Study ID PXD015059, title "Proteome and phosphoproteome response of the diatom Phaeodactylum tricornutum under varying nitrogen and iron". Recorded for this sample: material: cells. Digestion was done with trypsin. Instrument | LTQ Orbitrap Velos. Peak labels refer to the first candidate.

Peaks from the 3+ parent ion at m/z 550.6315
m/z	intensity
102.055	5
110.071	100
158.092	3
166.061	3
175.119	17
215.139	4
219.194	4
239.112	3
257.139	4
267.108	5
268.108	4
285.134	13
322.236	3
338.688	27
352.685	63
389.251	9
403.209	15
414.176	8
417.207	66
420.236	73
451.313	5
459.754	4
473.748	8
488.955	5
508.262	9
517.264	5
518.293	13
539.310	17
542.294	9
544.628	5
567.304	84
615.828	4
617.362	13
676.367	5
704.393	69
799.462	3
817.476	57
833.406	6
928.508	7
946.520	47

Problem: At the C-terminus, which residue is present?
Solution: R = arginine.

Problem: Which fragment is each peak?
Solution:
102.055	imm E
110.071	imm H
158.092	y1-NH3
175.119	y1
215.139	internal TL
239.112	internal HE-CO
257.139	internal FH-CO
267.108	internal HE
285.134	internal FH
352.685	b3++
389.251	y3
414.176	internal FHE
417.207	b4++
420.236	b1
473.748	b5++
508.262	b6-H2O++
517.264	b6++
518.293	y4
539.310	a2
542.294	y9++
544.628	p-H2O+++
567.304	b2
615.828	y10++
617.362	y5
676.367	a3
704.393	y6
799.462	y7-H2O
817.476	y7
833.406	b4
928.508	y8-H2O
946.520	y8

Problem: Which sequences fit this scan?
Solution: [+304.2054]-DFHEISVETLR, probability 99%